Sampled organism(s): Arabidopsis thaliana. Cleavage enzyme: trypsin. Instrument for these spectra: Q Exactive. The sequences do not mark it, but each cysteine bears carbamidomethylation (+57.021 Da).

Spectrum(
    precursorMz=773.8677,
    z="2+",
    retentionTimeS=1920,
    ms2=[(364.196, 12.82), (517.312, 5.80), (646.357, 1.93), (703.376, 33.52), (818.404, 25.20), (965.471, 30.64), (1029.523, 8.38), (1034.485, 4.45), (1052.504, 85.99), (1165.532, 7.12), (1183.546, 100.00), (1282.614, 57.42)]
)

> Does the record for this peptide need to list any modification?
No, nothing to report.

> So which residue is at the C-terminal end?
Arginine (R)

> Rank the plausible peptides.
TYVMSFDGETLQR - confident

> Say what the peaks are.
1183.55 is y10+; 1052.50 is y9+; 1282.61 is y11+; 703.38 is y6+; 965.47 is y8+; 818.40 is y7+; 1165.53 is y10-H2O+; 517.31 is y4+; 1034.49 is y9-H2O+; 646.36 is y5+